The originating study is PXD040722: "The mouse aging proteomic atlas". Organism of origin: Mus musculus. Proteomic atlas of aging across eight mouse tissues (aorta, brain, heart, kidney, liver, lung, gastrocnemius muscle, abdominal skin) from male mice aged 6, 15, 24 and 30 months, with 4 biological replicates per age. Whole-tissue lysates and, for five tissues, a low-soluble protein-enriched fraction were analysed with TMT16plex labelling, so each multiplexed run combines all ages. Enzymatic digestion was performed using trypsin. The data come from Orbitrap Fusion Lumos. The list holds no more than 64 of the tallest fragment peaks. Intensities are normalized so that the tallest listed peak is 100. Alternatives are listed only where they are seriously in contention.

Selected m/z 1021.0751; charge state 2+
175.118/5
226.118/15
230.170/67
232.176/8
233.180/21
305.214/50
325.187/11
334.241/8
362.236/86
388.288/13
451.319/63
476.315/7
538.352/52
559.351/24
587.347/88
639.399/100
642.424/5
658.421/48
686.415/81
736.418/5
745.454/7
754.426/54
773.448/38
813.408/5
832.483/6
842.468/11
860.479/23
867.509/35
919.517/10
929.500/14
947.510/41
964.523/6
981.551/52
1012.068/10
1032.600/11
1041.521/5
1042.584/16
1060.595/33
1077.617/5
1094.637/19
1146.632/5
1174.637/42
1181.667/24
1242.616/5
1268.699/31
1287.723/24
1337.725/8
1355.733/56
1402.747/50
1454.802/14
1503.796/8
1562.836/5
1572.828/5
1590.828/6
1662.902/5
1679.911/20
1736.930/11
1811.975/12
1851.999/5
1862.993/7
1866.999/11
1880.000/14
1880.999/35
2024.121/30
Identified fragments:
mz,ion
226.118,internal PQ
305.214,tag ion
325.187,internal PQV
334.241,a1
362.236,b1
451.319,y1
538.352,y2
559.351,a3
587.347,b3
639.399,y3
658.421,a4
686.415,b4
736.418,y4-H2O
745.454,a5
754.426,y4
773.448,b5
832.483,a6
842.468,b6-H2O
860.479,b6
867.509,y5
919.517,a7
929.500,b7-H2O
947.510,b7
964.523,y6-NH3
981.551,y6
1012.068,parent-H2O++
1032.600,a8
1042.584,b8-H2O
1060.595,b8
1077.617,y7-NH3
1094.637,y7
1174.637,b9
1181.667,y8
1268.699,y9
1287.723,b10
1337.725,y10-H2O
1355.733,y10
1402.747,b11
1454.802,y11
1503.796,b12
1562.836,a13
1572.828,b13-H2O
1590.828,b13
1679.911,y13
Call: [+304.2071]-GPQVSSSLNLDTSK[+304.2071]
Match confidence: 99%
Competing matches: nothing close
Modified residues: a TMTpro tag on the N-terminus and a TMTpro tag on K14
Molecular formula: C75[13C]14H151N19[15N]4O30
Monoisotopic mass: 2040.1348 Da
Error: +0.4 ppm
Bond coverage: 12 of 13
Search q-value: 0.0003
Species: Mus musculus
Neutral mass: 2040.136 Da
Order not shown by the fragments: P2-Q3